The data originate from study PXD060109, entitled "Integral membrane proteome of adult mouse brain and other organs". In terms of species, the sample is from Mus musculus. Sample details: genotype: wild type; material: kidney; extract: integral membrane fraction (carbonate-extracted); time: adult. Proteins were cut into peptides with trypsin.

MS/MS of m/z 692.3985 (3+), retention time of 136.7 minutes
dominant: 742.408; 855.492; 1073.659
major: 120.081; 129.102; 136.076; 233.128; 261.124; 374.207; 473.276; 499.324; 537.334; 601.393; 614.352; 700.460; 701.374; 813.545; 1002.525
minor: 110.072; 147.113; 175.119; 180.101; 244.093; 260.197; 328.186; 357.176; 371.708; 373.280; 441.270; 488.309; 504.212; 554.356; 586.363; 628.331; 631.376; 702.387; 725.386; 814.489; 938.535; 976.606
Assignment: KVSAIDQLM(+15.99)PYLVLDILK [very strong, 99%]
Chemical formula: C96H163N21O27S; Precursor mass error: -0.5 ppm; Protein: Sodium-coupled monocarboxylate transporter 1 (Slc5a8, Q8BYF6); Protein's organism: Mus musculus; Neutral mass: 2074.174 Da; Residues whose order the peaks leave open: K1-I5
Assignments: 147.11 y1; 260.20 y2; 373.28 y3; 488.31 y4; 601.39 y5; 700.46 y6; 813.55 y7; 976.61 y8; 1073.66 y9; 537.33 y9(2+); 499.32 b5; 614.35 b6; 742.41 b7; 371.71 b7(2+); 855.49 b8; 1002.53 b9; 129.10 y1-H2O; 725.39 b7-NH3; 938.54 b9-CH4SO; 233.13 int. PY-CO; 244.09 int. DQ; 261.12 int. PY; 328.19 int. VLD; 357.18 int. IDQ; 374.21 int. PYL; 441.27 int. LVLD; 473.28 int. PYLV; 504.21 int. DQLM(+15.99); 586.36 int. PYLVL; 136.08 imm(Y)